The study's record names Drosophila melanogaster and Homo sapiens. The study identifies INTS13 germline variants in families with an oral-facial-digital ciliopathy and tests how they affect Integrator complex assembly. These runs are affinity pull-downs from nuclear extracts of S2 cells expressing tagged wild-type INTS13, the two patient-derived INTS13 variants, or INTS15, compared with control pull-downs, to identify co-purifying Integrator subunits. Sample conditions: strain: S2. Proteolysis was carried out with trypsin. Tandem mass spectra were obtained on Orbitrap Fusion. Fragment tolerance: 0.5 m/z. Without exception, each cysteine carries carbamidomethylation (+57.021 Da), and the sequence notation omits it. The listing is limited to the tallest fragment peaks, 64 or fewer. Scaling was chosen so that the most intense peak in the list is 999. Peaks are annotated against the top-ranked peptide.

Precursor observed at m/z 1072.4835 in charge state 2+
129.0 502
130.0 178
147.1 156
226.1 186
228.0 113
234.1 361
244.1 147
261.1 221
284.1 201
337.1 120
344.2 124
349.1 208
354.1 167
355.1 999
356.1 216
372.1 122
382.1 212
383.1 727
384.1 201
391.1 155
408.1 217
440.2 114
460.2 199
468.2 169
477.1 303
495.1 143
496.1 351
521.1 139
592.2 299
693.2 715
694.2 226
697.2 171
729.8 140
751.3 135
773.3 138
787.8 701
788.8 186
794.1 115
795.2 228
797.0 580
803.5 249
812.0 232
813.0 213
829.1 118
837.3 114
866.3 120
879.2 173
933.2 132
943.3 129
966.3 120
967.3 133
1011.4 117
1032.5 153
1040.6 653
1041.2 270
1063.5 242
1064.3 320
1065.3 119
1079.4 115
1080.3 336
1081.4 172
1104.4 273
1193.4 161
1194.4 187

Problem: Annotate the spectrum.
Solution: y1 +K = 147.1, y2 +N = 261.1, y3 +M(ox) = 408.1, y4 +I = 521.1, y6 +TE = 751.3, y9 +QAE = 1079.4, y10 +D = 1194.4, y14++ = 812.0, b3 +KFD = 391.1, b7 = 837.3, b10 +IDQ = 1193.4, y1-H2O = 129.0, y2-NH3 = 244.1, p-H2O++ = 1063.5, p-NH3++ = 1064.3

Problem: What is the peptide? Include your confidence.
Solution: KFDMNSNIDQAETEIM(ox)NK
P(correct): 99%

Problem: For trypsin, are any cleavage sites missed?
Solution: The number of missed sites is 1: after K1.

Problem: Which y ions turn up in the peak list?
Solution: y1, y2, y3, y4, y6, y9, y10 and y14.

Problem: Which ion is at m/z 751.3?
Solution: The signal at m/z 751.3 corresponds to y6, namely the last 6 residues (TEIMNK), charge 1+.

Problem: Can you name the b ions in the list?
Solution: b3, b7 and b10.